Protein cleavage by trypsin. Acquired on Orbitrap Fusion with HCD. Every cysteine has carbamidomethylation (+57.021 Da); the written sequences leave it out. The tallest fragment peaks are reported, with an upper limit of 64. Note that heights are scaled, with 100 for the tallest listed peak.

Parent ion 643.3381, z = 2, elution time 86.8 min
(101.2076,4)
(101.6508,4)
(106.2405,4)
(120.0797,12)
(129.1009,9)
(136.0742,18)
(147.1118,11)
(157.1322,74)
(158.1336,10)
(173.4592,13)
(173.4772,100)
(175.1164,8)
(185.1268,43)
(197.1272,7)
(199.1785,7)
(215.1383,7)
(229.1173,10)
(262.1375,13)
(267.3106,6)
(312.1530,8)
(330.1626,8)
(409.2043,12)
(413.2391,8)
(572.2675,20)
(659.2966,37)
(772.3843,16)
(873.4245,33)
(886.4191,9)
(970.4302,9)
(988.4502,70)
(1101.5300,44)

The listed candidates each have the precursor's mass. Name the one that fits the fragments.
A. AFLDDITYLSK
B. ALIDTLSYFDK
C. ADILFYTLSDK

Option B: ALIDTLSYFDK. b and y ions matched in the spectrum: 1 for A, 11 for B and 4 for C.

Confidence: high, 99%
Identified fragments:
120.0797	Imm-F
129.1009	y1-H2O
136.0742	Imm-Y
147.1118	y1
157.1322	a2
158.1336	a2 isotope
185.1268	b2
197.1272	TL-H2O internal
215.1383	TL internal
229.1173	ID internal
262.1375	y2
312.1530	IDT-H2O internal
330.1626	IDT internal
409.2043	y3
413.2391	b4
572.2675	y4
659.2966	y5
772.3843	y6
873.4245	y7
970.4302	y8-H2O
988.4502	y8
1101.5300	y9